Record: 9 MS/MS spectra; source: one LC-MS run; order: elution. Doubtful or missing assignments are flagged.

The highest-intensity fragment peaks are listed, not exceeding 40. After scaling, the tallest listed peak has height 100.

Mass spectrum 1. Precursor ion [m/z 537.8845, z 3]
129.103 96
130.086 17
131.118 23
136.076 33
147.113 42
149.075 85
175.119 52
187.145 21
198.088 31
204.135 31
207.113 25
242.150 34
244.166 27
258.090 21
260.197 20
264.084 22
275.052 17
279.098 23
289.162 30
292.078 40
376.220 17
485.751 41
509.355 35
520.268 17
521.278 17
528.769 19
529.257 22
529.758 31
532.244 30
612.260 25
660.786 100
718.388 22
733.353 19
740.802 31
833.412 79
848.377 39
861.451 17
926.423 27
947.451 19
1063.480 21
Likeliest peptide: MC(cam)PC(cam)HGSQYDATGK, high, 99%
Assignments: 129.103 (y(1)-H2O), 130.086 (y(1)-NH3), 136.076 (immonium Y), 147.113 (y(1)), 204.135 (y(2)), 264.084 (a(2)), 292.078 (b(2)), 376.220 (y(4)), 532.244 (y(10)++), 612.260 (y(11)++), 660.786 (y(12)++), 740.802 (y(13)++), 926.423 (y(9)), 1063.480 (y(10))

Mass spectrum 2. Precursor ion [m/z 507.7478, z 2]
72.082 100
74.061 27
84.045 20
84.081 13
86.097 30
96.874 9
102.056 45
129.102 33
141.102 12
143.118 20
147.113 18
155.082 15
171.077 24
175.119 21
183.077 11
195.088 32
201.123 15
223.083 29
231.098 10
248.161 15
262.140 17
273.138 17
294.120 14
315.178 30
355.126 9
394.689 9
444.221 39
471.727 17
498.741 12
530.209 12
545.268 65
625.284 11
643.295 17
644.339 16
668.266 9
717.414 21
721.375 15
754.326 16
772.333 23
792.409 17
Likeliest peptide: APGPVGEAC(cam)R with an M+1 precursor, low, 55%
Assignments: 72.082 (immonium V), 84.045 (immonium E-H2O), 102.056 (immonium E), 141.102 (a(2)), 175.119 (y(1)), 394.689 (y(7)++), 471.727 (y(9)++), 498.741 (parent-NH3++)

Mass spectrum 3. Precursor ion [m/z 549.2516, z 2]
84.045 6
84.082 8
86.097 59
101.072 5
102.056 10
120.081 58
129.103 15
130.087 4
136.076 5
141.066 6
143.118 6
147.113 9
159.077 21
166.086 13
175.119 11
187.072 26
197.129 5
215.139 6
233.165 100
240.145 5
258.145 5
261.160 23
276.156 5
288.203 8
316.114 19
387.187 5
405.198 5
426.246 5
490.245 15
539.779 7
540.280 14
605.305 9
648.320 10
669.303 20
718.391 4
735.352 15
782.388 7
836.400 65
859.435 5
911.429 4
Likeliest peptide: no peptide assigned

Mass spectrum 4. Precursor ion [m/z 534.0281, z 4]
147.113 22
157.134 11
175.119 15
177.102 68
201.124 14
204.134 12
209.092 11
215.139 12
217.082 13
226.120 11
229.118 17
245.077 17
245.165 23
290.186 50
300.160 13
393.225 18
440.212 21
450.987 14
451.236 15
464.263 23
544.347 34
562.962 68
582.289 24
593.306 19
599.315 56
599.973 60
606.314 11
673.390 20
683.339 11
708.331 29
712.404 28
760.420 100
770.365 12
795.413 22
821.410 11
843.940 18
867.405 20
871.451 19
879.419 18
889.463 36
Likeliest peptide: (cam)-FIEPPKLEDKPAESGGYAK, very low, 30%
Assignments: 147.113 (y(1)), 177.102 (a(1)), 201.124 (y(2)-NH3), 290.186 (a(2)), 440.212 (y(9)++), 562.962 (y(16)+++), 582.289 (y(6)), 795.413 (y(15)++), 843.940 (y(16)++), 879.419 (y(9))

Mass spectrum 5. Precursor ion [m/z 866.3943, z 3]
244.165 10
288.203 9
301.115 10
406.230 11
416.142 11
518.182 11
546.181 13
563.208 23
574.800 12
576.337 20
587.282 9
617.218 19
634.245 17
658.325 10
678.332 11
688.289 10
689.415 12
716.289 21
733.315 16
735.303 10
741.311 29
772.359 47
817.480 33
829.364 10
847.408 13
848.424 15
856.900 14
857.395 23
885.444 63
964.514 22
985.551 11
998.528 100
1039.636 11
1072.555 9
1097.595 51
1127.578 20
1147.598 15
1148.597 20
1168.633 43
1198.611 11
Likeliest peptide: VHWTGC(cam)PNTC(cam)GQAYM(ox)GAIGLTGTK with an M+1 precursor, medium, 65% or VHWTGC(cam)PN(deam)TC(cam)GQAYM(ox)GAIGLTGTK, very low, 20%
The 1 Da shift has two readings: isotope or deamidation.
Assignments for the first candidate: 406.230 (y(4)), 576.337 (y(6)), 689.415 (y(7)), 735.303 (b(13)++), 741.311 (b(6)), 772.359 (y(15)++), 817.480 (y(9)), 964.514 (y(10)), 1127.578 (y(11)), 1198.611 (y(12))

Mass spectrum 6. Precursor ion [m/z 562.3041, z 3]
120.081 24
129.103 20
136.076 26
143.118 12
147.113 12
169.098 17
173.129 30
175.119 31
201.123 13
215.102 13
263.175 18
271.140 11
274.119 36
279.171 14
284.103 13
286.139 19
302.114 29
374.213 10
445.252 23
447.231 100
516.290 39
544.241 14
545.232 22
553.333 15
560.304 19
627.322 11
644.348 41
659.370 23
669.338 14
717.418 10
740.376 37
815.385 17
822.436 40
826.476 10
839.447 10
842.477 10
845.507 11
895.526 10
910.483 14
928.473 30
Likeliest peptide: GGLSK(cam)ADELLQAAAQR, very low, 15% or (cam)-GGLSKADELLQAAAQR, very low, 10%
Localization is not certain.
Assignments for the first candidate: 175.119 (y(1)), 271.140 (internal-QAA), 374.213 (y(3)), 445.252 (y(4)), 516.290 (y(5)), 627.322 (y(6)-NH3), 644.348 (y(6)), 815.385 (b(8)), 928.473 (b(9))

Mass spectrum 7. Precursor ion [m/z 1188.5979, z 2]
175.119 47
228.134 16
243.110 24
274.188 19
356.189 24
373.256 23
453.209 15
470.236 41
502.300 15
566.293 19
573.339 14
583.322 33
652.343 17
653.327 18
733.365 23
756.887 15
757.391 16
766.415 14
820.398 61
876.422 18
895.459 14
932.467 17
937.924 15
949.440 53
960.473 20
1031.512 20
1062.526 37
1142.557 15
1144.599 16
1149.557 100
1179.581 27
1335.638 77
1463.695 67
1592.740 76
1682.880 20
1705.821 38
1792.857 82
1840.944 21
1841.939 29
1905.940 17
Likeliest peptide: LNQNLSLEQWSLESC(cam)AEVVR with an M+1 precursor, fairly high, 90%
Assignments: 175.119 (y(1)), 228.134 (b(2)), 243.110 (internal-NQ), 274.188 (y(2)), 356.189 (b(3)), 373.256 (y(3)), 453.209 (b(4)-NH3), 470.236 (b(4)), 502.300 (y(4)), 566.293 (b(5)-NH3), 573.339 (y(5)), 583.322 (b(5)), 652.343 (b(6)-H2O), 653.327 (b(6)-NH3), 733.365 (y(6)), 766.415 (b(7)-NH3), 820.398 (y(7)), 895.459 (b(8)-NH3), 949.440 (y(8)), 1062.526 (y(9)), 1149.557 (y(10)), 1179.581 (parent-NH3++), 1335.638 (y(11)), 1463.695 (y(12)), 1592.740 (y(13)), 1705.821 (y(14)), 1792.857 (y(15)), 1905.940 (y(16))

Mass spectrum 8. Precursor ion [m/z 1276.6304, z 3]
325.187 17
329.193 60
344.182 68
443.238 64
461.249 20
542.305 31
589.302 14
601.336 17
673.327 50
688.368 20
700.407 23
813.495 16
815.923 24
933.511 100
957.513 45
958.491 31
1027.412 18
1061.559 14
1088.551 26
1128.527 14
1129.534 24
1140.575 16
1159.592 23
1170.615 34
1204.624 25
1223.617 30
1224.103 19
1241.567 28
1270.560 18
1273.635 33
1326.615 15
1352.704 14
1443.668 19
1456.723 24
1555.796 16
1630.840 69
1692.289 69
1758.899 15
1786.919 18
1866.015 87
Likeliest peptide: VIPVQYIN(deam)GNAPANC(cam)DQGGVQPFLNAMGGTTVVNPGR with an M+1 precursor, medium, 70% or VIPVQYINGN(deam)APANC(cam)DQGGVQPFLNAMGGTTVVNPGR with an M+1 precursor, very low, 15%
Assignments for the first candidate: 325.187 (internal-PVQ), 329.193 (y(3)), 443.238 (y(4)), 542.305 (y(5)), 601.336 (internal-PVQYI), 700.407 (b(6)), 813.495 (b(7)), 815.923 (y(16)++), 957.513 (y(10)), 1088.551 (y(11)), 1159.592 (y(12)), 1170.615 (b(11)), 1273.635 (y(13)), 1630.840 (y(16)), 1758.899 (y(17))

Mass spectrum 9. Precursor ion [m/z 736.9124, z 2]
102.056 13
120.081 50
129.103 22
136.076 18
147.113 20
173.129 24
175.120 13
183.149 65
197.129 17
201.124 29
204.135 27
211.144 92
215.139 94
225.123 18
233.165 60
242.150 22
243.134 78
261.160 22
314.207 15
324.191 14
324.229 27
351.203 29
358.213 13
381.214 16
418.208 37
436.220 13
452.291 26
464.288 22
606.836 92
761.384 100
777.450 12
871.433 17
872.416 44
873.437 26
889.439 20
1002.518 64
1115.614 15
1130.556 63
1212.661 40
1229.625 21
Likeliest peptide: LFPLIQPLDW(ox)SK, medium, 75%
Assignments: 120.081 (immonium F), 129.103 (y(1)-H2O), 147.113 (y(1)), 183.149 (internal-PL-CO), 211.144 (internal-PL), 233.165 (a(2)), 242.150 (internal-IQ), 261.160 (b(2)), 324.229 (internal-PLI), 358.213 (b(3)), 418.208 (y(3)-H2O), 436.220 (y(3)), 452.291 (internal-PLIQ), 606.836 (y(10)++), 761.384 (y(6)), 871.433 (y(7)-H2O), 872.416 (y(7)-NH3), 889.439 (y(7)), 1002.518 (y(8)), 1115.614 (y(9)), 1212.661 (y(10))

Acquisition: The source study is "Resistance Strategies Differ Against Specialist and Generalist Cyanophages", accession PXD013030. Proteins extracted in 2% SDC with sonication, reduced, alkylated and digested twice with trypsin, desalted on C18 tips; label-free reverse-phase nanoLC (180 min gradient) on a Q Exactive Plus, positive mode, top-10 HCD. Sample conditions: organism: Synechococcus; treatment: cyanophage infection. Digested with trypsin. Method used for fragmentation: HCD.